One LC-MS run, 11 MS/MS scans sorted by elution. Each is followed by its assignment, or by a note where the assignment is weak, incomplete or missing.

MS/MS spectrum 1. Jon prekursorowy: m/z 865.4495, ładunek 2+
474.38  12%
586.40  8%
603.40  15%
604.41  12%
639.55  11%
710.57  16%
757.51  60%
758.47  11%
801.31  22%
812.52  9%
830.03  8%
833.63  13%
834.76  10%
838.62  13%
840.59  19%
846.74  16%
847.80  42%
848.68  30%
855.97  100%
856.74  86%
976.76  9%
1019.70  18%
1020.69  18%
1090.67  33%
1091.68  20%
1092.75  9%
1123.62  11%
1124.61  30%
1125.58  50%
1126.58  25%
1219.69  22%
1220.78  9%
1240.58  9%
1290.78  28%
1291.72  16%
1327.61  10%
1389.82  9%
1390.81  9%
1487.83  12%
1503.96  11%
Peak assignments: 833.63: y7, 1019.70: y9 +GE, 1090.67: y10 +A, 1219.69: y11 +E, 1290.78: y12 +A, 1389.82: y13 +V, 1503.96: y14 +N, 801.31: y15^2 +P, 639.55: b6, 710.57: b7 +A, 586.40: b11^2, 855.97: precursor-18^2, 1091.68: y10 isotope, 1220.78: y11 isotope, 1291.72: y12 isotope, 1390.81: y13 isotope
Suggested sequence: KPNVAEAGEQFAQLAR at M+1 (0.55) or KPNVAEAGEQFAQ[+0.9840]LAR (0.15) or KPNVAEAGEQ[+0.9840]FAQLAR (0.05) or KPN[+0.9840]VAEAGEQFAQLAR (0.05) or another sequence or form (0.20)

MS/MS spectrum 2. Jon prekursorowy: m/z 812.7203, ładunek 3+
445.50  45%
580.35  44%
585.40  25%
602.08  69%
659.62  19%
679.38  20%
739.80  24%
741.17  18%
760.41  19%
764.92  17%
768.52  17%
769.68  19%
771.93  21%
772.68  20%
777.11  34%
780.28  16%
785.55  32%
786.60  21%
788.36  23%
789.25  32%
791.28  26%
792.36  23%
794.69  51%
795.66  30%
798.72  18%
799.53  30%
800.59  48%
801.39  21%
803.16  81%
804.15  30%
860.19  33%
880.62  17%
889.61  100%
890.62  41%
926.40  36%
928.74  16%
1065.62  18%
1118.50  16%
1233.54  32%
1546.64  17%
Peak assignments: 580.35: y4, 679.38: y5 +V, 889.61: y7 +PL, 445.50: y7^2, 602.08: y10^2 +PSE, 659.62: y11^2 +D, 788.36: y13^2 +EE, 926.40: y16^2 +SST, 585.40: b5, 1118.50: b10, 1233.54: b11 +D, 1546.64: b14 +PSE, 928.74: b17^2 +PLV, 764.92: b14-18^2, 890.62: y7 isotope
Suggested sequence: LQETLSSTEEDPSEPLVQNYR at M+1 (0.85) or another sequence or form (0.15)
Modifications: none
Formula: C103H163N27O41
Calculated mass: 2434.1500 Da
Residues the ladder does not order: L1-L5, S6-T8, P12-E14, P15-L16, Q18-R21

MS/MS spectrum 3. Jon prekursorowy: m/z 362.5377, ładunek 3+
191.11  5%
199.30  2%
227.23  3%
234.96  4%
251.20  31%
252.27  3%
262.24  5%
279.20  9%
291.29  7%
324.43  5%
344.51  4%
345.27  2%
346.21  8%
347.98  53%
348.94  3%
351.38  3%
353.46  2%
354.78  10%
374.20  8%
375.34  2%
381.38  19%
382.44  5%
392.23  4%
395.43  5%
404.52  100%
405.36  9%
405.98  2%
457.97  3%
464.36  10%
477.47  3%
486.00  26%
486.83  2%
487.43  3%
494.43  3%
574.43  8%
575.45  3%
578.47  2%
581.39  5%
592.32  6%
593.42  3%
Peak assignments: 381.38: y3 +PHK, 494.43: y4 +L, 581.39: y5 +S, 291.29: y5^2, 347.98: y6^2 +L, 404.52: y7^2 +L, 486.00: y8^2 +Y, 279.20: b2 +N[+0.9840]Y, 392.23: b3 +L, 592.32: b5 +LS, 374.20: b3-18, 574.43: b5-18, 251.20: a2, 375.34: b3-18 isotope, 382.44: y3 isotope, 575.45: b5-18 isotope, 593.42: b5 isotope
Suggested sequence: N[+0.9840]YLLSLPHK (0.98)
Modifications: deamidation on N1
Formula: C51H80N12O14
Calculated mass: 1084.5917 Da
Residues the ladder does not order: P7-K9

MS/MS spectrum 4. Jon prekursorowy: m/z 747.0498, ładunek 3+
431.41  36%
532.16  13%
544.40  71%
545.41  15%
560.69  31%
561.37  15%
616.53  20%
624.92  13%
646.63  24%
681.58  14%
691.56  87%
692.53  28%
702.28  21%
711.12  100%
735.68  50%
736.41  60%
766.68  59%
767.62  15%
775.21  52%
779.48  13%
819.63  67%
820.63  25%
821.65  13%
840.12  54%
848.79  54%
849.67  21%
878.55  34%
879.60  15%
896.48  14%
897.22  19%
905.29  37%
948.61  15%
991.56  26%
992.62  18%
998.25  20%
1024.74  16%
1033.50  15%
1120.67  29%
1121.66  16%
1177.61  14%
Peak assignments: none made
Suggested sequence: unknown

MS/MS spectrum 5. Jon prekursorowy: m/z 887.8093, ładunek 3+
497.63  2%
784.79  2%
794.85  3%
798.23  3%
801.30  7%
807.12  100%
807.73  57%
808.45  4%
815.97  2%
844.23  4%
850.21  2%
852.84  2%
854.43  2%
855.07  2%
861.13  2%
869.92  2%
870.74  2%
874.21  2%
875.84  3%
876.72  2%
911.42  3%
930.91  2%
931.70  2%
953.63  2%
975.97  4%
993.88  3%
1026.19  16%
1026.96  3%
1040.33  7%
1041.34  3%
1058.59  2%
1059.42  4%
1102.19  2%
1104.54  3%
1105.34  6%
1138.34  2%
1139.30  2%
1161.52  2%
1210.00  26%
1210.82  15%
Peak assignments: 855.07: y14^2, 911.42: y15^2 +I, 975.97: y16^2 +E, 1105.34: y18^2 +EE, 1210.00: y20^2 +PL, 807.12: y20^3
Suggested sequence: LEPLEEEIIEEN[+0.9840]TKPHIMLVQR (0.45) or LEPLEEEIIEENTKPHIMLVQR at M+1 (0.35) or LEPLEEEIIEENTKPHIMLVQ[+0.9840]R (0.05)
Either deamidation, or the instrument picked a heavier isotope.

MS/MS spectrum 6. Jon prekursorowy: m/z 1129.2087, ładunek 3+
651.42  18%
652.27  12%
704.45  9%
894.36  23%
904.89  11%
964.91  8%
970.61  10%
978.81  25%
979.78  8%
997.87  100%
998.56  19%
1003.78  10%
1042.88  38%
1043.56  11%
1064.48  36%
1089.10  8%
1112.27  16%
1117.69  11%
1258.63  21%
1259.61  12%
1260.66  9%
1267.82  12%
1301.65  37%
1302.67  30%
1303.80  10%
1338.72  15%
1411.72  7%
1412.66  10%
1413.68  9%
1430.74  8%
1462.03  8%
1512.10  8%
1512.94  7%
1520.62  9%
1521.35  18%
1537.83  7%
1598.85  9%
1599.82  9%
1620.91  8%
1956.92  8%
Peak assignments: 1117.69: y10, 1301.65: y12 +PS, 651.42: y12^2, 1430.74: y13 +Q[+0.9840], 894.36: y16^2 +PLF, 1064.48: y19^2 +PEN, 998.56: b8, 1258.63: b10 +ME, 1598.85: b13 +PEN, 904.89: b15^2 +PL, 978.81: b16^2 +F, 1520.62: b26^2, 1412.66: y13-18, 1411.72: y24-18^2, 1462.03: b25-18^2, 704.45: a6, 1042.88: y27^3 or b17^2, 1259.61: b10 isotope, 1302.67: y12 isotope, 1413.68: y13-18 isotope, 1599.82: b13 isotope
Suggested sequence: FILDGWHEMEPENPLFQ[+0.9840]PSPSM[+15.9949]NNLVAQK (0.40) or FILDGWHEMEPENPLFQPSPSM[+15.9949]NNLVAQK at M+1 (0.20) or FILDGWHEMEPEN[+0.9840]PLFQPSPSM[+15.9949]NNLVAQK (0.20) or another sequence or form (0.20)

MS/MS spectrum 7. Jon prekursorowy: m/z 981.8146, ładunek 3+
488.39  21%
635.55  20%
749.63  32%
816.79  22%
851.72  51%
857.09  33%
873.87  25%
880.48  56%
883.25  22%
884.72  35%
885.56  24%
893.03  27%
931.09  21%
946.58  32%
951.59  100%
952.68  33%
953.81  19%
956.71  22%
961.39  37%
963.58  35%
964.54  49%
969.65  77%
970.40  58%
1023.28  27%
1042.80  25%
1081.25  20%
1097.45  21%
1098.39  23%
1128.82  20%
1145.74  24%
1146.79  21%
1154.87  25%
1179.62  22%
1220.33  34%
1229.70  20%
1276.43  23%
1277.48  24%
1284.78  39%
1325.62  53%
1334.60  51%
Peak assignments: 488.39: y4, 635.55: y5 +F, 749.63: y6 +N, 880.48: y7 +M, 951.59: y8 +A, 1179.62: y10 +DI, 1145.74: b11, 1097.45: b20^2, 1154.87: b21^2 +N, 1284.78: b23^2 +FL, 1334.60: b24^2 +V, 931.09: b17-18^2, 1023.28: b19-18^2, 1229.70: b12-17 or y21-18^2, 952.68: y8 isotope, 1146.79: b11 isotope
Suggested sequence: QPAAVHALIDETQNC[+57.0215]DDIAMNFLVTR at M+1 (0.80) or QPAAVHALIDETQN[+0.9840]C[+57.0215]DDIAMNFLVTR (0.05) or another sequence or form (0.15)
Either deamidation, or the instrument picked a heavier isotope.

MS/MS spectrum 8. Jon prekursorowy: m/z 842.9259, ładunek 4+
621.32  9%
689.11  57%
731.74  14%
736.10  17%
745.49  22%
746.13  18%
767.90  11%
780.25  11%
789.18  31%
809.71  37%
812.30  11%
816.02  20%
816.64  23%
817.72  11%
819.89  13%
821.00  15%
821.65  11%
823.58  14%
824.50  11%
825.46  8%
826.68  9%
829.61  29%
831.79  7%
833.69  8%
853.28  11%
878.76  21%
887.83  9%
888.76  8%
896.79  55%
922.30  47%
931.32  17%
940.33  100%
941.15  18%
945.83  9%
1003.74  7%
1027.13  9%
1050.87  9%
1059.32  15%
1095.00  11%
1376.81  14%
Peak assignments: 809.71: y15^2, 853.28: y16^2 +S, 940.33: y18^2 +SS, 1003.74: b9, 1376.81: b12 +EED, 689.11: b12^2, 745.49: b13^2 +I, 789.18: b14^2 +S, 823.58: b15-18^2, 896.79: y17^2 or b25^3
Suggested sequence: AFAMIIDKLEEDISSSM[+15.9949]TN[+0.9840]STAASRPPVTLR (0.40) or AFAMIIDKLEEDISSSM[+15.9949]TNSTAASRPPVTLR at M+1 (0.35) or another sequence or form (0.25)
Either deamidation, or the instrument picked a heavier isotope.

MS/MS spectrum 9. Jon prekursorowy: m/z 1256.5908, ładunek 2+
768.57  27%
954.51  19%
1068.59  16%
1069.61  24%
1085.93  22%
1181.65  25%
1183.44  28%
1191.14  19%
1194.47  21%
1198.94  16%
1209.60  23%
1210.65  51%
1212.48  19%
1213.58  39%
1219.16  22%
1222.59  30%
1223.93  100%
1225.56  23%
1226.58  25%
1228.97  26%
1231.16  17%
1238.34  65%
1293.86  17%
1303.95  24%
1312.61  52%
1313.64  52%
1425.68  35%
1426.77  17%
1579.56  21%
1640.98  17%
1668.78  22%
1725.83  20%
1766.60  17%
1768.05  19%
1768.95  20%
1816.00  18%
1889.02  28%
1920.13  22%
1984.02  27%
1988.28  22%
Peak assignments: 954.51: y7, 1312.61: y10 +DEN, 1425.68: y11 +I, 1668.78: y13 +N[+0.9840]Q, 1984.02: y16 +TLT, 1069.61: b10-17, 1181.65: b11-18, 1725.83: b15-18, 768.57: y12-18^2 or y6, 1068.59: y8 or b10-18, 1313.64: y10 isotope, 1426.77: y11 isotope
Suggested sequence: EGDIITLTN[+0.9840]QIDENWYEGMLR at M+1 (0.35) or EGDIITLTNQIDEN[+0.9840]WYEGMLR at M+1 (0.25) or EGDIITLTNQ[+0.9840]IDENWYEGMLR at M+1 (0.15) or EGDIITLTNQIDENWYEGMLR at M+2 (0.10)
Either deamidation, or the instrument picked a heavier isotope.

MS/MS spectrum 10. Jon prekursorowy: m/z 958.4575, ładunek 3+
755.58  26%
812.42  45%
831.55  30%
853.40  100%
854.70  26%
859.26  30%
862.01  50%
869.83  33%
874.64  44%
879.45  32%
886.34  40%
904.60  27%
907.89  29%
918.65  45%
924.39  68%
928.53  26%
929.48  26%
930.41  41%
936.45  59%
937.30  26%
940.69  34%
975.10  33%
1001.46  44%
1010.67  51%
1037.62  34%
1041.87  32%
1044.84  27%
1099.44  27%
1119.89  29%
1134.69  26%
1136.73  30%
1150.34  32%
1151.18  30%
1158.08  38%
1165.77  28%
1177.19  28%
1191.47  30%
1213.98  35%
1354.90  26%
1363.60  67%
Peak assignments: 853.40: y7, 924.39: y8 +A, 1037.62: y9 +L, 1150.34: y10 +L, 854.70: y15^2, 940.69: y17^2 +TA, 812.42: b16^2, 862.01: b17^2 +V, 918.65: b18^2 +L, 975.10: b19^2 +L, 1010.67: b20^2 +A, 1363.60: b26^2, 1354.90: b26-18^2
Suggested sequence: EYGGTAGELDTASWNAVLLASEEDFVK at M+1 (0.60) or another sequence or form (0.40)

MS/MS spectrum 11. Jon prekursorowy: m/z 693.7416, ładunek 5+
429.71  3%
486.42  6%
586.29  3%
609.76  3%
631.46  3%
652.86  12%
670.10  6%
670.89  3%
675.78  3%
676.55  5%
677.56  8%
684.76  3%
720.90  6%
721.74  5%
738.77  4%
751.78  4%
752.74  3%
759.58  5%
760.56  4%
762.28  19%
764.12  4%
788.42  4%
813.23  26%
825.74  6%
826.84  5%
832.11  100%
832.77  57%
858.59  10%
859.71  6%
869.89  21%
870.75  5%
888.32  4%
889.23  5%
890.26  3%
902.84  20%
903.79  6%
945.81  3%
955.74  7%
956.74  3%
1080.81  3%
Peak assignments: 813.23: y21^3, 869.89: y23^3 +LG, 902.84: y24^3 +V, 631.46: b6, 759.58: b7 +Q, 858.59: b8 +V, 652.86: b12^2, 832.11: y14^2 or y22^3, 859.71: b8 isotope
Suggested sequence: AAMFPLQVLGFEVDAVNSVQFSN[+0.9840]HTGYAHWK (0.40) or AAMFPLQVLGFEVDAVNSVQ[+0.9840]FSNHTGYAHWK (0.20) or AAMFPLQVLGFEVDAVNSVQFSNHTGYAHWK at M+1 (0.10) or AAMFPLQVLGFEVDAVN[+0.9840]SVQFSNHTGYAHWK (0.05) or another sequence or form (0.25)

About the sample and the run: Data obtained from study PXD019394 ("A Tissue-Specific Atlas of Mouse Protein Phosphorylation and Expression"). Species of origin: Mus musculus. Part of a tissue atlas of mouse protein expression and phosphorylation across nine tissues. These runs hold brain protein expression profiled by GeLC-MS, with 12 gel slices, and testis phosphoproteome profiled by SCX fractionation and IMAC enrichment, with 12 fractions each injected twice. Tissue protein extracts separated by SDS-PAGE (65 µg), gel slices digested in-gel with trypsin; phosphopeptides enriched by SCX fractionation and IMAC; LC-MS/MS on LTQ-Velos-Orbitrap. The sample: run type: fraction series; material: brain; extract: whole proteome, in-gel tryptic digest; fraction: 9. Protease: trypsin. MS/MS fragmentation: CID. The fragment scans are low resolution (about ±0.5 m/z).